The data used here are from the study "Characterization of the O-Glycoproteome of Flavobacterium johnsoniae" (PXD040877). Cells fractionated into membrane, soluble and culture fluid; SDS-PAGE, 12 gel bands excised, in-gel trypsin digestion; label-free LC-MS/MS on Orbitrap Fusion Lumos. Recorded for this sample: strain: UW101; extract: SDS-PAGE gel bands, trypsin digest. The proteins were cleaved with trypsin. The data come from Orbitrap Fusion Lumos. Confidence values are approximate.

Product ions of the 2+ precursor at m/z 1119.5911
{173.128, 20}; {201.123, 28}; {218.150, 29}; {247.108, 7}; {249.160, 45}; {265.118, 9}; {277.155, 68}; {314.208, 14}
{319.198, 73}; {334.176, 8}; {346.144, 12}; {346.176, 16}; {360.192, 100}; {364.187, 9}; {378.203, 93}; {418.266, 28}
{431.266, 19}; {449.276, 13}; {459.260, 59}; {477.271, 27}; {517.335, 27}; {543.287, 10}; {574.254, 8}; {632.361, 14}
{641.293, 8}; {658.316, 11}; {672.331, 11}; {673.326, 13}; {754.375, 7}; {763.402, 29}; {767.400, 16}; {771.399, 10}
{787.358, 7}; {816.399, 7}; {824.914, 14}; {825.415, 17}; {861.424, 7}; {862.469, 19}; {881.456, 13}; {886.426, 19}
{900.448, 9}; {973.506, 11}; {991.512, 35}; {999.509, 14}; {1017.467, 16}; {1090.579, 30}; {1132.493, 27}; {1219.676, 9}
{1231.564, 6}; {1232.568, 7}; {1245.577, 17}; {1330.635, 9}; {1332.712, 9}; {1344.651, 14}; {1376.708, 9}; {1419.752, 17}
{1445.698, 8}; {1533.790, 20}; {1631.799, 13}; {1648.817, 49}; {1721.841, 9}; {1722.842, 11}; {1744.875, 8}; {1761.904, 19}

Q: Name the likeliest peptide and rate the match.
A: LYTVIN(+0.98)NSNKVEVMDVVTAK 0.95

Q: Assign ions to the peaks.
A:
218.150  y2 +AK
319.198  y3 +T
418.266  y4 +V
517.335  y5 +V
632.361  y6 +D
763.402  y7 +M
862.469  y8 +V
991.512  y9 +E
1090.579  y10 +V
1332.712  y12 +NK
1419.752  y13 +S
1533.790  y14 +N
767.400  y14^2
1648.817  y15 +N(+0.98)
824.914  y15^2
1761.904  y16 +I
881.456  y16^2
277.155  b2 +LY
378.203  b3 +T
477.271  b4 +V
1376.708  b12
1721.841  b15 +VMD
861.424  b15^2
201.123  y2-17
973.506  y9-18
1631.799  y15-17
816.399  y15-17^2
1744.875  y16-17
360.192  b3-18
459.260  b4-18
249.160  a2
449.276  a4
247.108  internal YT-18
265.118  internal YT
314.208  internal TVI
346.144  internal VMD
346.176  internal YTV-18
364.187  internal YTV
825.415  y15^2 13C
1722.842  b15 13C

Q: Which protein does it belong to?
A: Hypothetical lipoprotein (Fjoh_1874, A5FIR7), residues 101 to 120.

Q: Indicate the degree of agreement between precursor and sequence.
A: Expected m/z 1119.5879; deviation +2.8 ppm.

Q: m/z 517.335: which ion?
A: The signal at m/z 517.335 is annotated y5: the last 5 residues (VVTAK), charge 1+.

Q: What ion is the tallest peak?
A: The peak at m/z 360.192 is b3-18: the first 3 residues (LYT), charge 1+ after loss of water.